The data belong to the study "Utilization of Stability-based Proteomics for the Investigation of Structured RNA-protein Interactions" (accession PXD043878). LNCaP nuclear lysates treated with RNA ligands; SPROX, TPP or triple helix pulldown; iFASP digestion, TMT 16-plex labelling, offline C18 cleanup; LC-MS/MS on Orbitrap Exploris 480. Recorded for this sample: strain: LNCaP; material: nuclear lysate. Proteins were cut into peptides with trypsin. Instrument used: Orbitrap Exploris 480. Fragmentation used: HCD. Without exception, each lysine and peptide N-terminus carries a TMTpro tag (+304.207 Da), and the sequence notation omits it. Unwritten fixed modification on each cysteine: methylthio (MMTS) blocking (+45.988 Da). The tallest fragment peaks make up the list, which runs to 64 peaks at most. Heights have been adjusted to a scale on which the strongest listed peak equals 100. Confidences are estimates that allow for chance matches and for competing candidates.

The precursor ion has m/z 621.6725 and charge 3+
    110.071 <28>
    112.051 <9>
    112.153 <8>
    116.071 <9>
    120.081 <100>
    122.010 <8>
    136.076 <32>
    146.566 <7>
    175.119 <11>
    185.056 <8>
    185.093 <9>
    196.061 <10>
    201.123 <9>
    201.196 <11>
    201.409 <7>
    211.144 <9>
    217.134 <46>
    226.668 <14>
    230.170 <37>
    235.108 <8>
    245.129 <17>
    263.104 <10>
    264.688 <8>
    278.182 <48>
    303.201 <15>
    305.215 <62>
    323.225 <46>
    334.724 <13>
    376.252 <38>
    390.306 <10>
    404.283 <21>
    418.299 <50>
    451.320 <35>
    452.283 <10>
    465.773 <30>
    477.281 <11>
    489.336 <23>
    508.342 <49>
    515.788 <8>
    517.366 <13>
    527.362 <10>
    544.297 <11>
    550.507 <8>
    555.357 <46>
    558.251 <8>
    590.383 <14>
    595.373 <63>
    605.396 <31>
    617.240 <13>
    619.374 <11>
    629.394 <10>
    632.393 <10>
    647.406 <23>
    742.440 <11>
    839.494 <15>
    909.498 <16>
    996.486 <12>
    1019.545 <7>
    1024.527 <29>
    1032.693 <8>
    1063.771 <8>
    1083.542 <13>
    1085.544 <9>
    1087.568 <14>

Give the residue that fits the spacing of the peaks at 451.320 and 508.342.
The spacing comes out at 57.022. That corresponds to glycine (G), residue mass 57.021.

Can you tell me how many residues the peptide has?
12 residues in total.

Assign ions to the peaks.
451.320 = y1 +K, 508.342 = y2 +G, 595.373 = y3 +S, 742.440 = y4 +F, 839.494 = y5 +P, 376.252 = b1 +A, 489.336 = b2 +I, 590.383 = b3 +T, 647.406 = b4 +G, 909.498 = b6 +FD, 1024.527 = b7 +D, 629.394 = b4-H2O, 120.081 = immonium F, 305.215 = intact tag

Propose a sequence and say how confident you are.
AITGFDDPFSGK
Chance of being right: 0.99

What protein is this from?
Desmoplakin (DSP, P15924), residues 2092 to 2103.

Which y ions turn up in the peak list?
y1, y2, y3, y4 and y5.